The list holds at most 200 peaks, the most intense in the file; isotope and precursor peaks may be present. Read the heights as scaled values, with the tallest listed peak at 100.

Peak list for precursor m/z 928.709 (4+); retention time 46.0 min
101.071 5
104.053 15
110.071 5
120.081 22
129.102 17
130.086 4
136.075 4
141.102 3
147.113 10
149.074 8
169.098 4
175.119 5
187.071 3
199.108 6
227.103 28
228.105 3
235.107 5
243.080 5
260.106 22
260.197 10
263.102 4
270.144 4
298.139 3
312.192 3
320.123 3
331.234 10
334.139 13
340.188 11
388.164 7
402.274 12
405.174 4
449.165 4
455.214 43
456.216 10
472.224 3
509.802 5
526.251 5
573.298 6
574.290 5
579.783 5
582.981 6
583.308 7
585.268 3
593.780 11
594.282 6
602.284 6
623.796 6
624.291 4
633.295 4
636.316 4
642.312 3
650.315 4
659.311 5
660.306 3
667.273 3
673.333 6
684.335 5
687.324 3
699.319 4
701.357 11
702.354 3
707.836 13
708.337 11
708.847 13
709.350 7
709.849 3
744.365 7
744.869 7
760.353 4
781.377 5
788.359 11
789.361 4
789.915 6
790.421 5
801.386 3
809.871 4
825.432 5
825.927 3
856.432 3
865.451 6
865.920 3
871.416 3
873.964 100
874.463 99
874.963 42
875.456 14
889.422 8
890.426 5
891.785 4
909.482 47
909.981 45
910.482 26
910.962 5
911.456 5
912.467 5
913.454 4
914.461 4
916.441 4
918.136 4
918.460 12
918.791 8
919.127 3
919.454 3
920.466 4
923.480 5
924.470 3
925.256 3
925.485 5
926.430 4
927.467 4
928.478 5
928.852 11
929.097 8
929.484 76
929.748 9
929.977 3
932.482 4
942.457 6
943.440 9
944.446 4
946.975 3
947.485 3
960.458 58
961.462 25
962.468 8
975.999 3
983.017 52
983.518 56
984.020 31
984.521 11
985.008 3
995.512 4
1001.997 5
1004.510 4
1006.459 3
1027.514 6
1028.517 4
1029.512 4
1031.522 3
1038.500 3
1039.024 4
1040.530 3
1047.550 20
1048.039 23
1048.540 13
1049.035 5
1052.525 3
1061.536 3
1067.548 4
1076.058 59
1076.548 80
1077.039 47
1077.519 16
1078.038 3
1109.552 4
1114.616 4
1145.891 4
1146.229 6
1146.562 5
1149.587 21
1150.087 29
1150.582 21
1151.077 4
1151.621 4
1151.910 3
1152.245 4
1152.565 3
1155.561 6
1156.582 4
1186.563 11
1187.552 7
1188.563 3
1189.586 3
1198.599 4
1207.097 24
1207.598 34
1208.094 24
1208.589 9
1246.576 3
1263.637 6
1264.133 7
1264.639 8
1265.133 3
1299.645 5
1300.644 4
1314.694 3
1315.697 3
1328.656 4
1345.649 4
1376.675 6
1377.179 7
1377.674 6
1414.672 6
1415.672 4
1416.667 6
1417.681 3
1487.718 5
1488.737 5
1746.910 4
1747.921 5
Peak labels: y1 +K (147.113) | y2 +L (260.197) | y3 +A (331.234) | y4 +A (402.274) | y10 (1114.616) | y12 +AE (1314.694) | y14^2 +TY (789.915) | y15^2 +A (825.432) | y16 +P (1746.910) | y16^2 (873.964) | y16^3 (582.981) | y17^2 +A (909.482) | y18^2 +F (983.017) | y19^2 +E (1047.550) | y20^2 +G (1076.058) | y21^2 +F (1149.587) | y22^2 +D (1207.097) | y23^2 +I (1263.637) | y25^2 +PE (1376.675) | y25^3 (918.136) | b2 +MQ (260.106) | b3 +Q (388.164) | b6 +GNK (687.324) | b7 +T (788.359) | b8 +T (889.422) | b9 +A (960.458) | b11 +PE (1186.563) | b11^2 (593.780) | b12 +I (1299.645) | b12^2 (650.315) | b13 +D (1414.672) | b13^2 (707.836) | b14^2 +F (781.377) | b15^2 +G (809.871) | y1-H2O (129.102) | y1-NH3 (130.086) | y16-NH3^2 (865.451) | y19-NH3^2 (1039.024) | y20-NH3^2 (1067.548) | y22-NH3^2 (1198.599) | b2-NH3 (243.080) | b8-H2O (871.416) | b9-H2O (942.457) | b9-NH3 (943.440) | b9-NH3^2 (472.224) | b11-NH3^2 (585.268) | b13-NH3^2 (699.319) | precursor-NH3^4 (924.470) | internal-AP-CO (141.102) | internal-AP (169.098) | internal-GE (187.071) | internal-PE-CO (199.108) | internal-PE (227.103) | internal-YA (235.107) | internal-DF (263.102) | internal-TAP (270.144) | internal-APE (298.139) | internal-DFG (320.123) | internal-FGE (334.139) | internal-PEI (340.188) | internal-DFGE (449.165) | internal-PEID (455.214) | internal-PEIDF (602.284) | immonium Q (101.071) | immonium M (104.053) | immonium F (120.081) | immonium Y (136.075) | internal-PE iso1 (228.105) | internal-PEID iso1 (456.216) | b11^2 iso1 (594.282) | b13^2 iso1 (708.337) | b7 iso1 (789.361) | y14^2 iso1 (790.421) | y15^2 iso1 (825.927) | y16^2 iso1 (874.463) | y16^2 iso2 (874.963) | b8 iso1 (890.426) | y17^2 iso1 (909.981) | y17^2 iso2 (910.482) | b9-NH3 iso1 (944.446) | b9 iso1 (961.462) | b9 iso2 (962.468) | y18^2 iso1 (983.518) | y18^2 iso2 (984.020) | y18^2 iso3 (984.521) | y21^2 iso1 (1150.087) | y21^2 iso2 (1150.582) | y21^2 iso3 (1151.077) | y22^2 iso1 (1207.598) | y22^2 iso2 (1208.094) | y22^2 iso3 (1208.589) | y23^2 iso1 (1264.133) | y23^2 iso2 (1264.639) | y23^2 iso3 (1265.133) | b12 iso1 (1300.644) | y12 iso1 (1315.697) | y25^2 iso1 (1377.179) | y25^2 iso2 (1377.674) | b13 iso1 (1415.672) | b13 iso2 (1416.667) | b13 iso3 (1417.681) | y16 iso1 (1747.921)
Candidate: MQQGNKTTAPEIDFGEFAPATYAEWREAAVAALK [0.99]
Modified residues: none | Elemental formula: C166H251N43O52S | Theoretical neutral mass: 3710.8039 Da | Matched intensity: 67% | Cleavages seen: 22 of 33 | Protein match: Methylmalonyl-CoA mutase (Amuc_1984, B2UNS9) | Order not fixed by the main ion series: M1-Q2, G4-K6, P10-E11, T21-Y22, A23-E24, W25-V30

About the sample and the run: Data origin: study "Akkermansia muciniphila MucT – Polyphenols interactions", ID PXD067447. This one is from Akkermansia muciniphila ATCC BAA-835. Experimental condition: strain: MucT (ATCC BAA-835); material: cells; medium: basal medium; treatment: vehicle control; time: 12 h. Cleaved with trypsin. Which instrument and fragmentation? Orbitrap Exploris 480 and HCD.